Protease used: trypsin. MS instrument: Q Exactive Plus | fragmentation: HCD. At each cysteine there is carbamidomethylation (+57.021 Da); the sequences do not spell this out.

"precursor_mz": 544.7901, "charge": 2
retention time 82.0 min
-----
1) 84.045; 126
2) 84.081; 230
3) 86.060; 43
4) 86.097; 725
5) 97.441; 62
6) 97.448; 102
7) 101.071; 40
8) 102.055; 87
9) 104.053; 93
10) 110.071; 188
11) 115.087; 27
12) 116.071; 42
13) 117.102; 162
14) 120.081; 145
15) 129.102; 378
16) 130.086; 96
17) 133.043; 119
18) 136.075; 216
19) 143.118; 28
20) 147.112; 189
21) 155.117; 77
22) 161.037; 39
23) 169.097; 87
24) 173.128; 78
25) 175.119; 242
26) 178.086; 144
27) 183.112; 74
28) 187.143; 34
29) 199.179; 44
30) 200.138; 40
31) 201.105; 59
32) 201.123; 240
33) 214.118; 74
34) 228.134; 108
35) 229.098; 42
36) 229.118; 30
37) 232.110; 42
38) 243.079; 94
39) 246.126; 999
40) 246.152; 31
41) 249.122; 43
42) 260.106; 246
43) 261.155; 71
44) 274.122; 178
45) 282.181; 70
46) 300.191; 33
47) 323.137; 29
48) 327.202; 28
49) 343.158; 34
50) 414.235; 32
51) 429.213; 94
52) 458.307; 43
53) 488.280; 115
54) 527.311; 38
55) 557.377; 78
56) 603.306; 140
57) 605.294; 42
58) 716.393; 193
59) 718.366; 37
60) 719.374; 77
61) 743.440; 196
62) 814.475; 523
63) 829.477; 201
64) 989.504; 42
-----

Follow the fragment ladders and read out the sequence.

Taking the precursor at m/z 544.7901 with its charge of 2+, we get a neutral mass of 1087.566 Da.

y ladder as read from the C-terminus, with water plus a proton (19.018) as the base:
y1 147.112: +128.094 = K
y2 261.155: +114.043 = N
y? 488.280: +227.125 = tentatively A + R, or L/I + N, or Q + V, order unknown
y? 603.306: +115.026 = D
y? 716.393: +113.087 = L/I
y? 829.477: +113.084 = L/I
y? 989.504: +160.027 = C(+57.02)
The last y ion falls 99.07 short of MH+, which corresponds to V

Together the steps give VCLLD(227.125 Da)NK, with each open stretch written as its mass. L stands for leucine or isoleucine, which have the same mass.

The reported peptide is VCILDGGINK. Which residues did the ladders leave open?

227.125 Da is GGI, whose residues add up to 227.127.
Total: 1087.570 Da calculated, 1087.566 Da from the precursor.

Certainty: very strong, 99%
Assigned peaks: 86.097 is imm. L/I | 129.102 is y1-H2O | 260.106 is b2 | 84.081 is imm. K-NH3 | 829.477 is y8 | 716.393 is y7 | 147.112 is y1 | 603.306 is y6 | 133.043 is imm. C(cam) | 488.280 is y5 | 228.134 is int. GGI | 130.086 is y1-NH3 | 261.155 is y2 | 232.110 is a2 | 989.504 is y9 | 343.158 is int. LDGG | 414.235 is y4-NH3